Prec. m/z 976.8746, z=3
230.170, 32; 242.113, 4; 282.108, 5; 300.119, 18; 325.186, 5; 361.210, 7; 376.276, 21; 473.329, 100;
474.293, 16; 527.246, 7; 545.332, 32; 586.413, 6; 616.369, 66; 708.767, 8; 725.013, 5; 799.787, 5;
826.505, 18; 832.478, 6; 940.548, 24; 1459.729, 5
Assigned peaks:
whole tag: 230.170
int(PSD-H2O): 282.108
int(PSD): 300.119
int(PIN): 325.186
b1: 361.210
y1: 376.276
y2: 473.329
b2: 474.293
int(PSDIN): 527.246
b3: 545.332
y3: 586.413
b4: 616.369
b6: 826.505
b7: 940.548
Leading candidate: [TMT6plex]-MLAAPINPSDINMIQGNYGLLPK[TMT6plex]
Reliability: 90%
Could also be: nothing close
PTMs: a TMT 6/10/11-plex tag on the N-terminus and a TMT 6/10/11-plex tag on K23 | Precursor error: +0.0 ppm | Source protein: Enoyl-[acyl-carrier-protein] reductase, mitochondrial (Mecr, Q9DCS3) | Organism: Mus musculus | Precursor neutral mass: 2927.602 Da

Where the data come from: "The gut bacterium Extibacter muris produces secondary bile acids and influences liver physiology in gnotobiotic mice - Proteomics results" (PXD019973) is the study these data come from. Sample source (organism): Mus musculus. Recorded for this sample: material: liver. Protein digestion was performed with trypsin. Acquired on Q Exactive HF.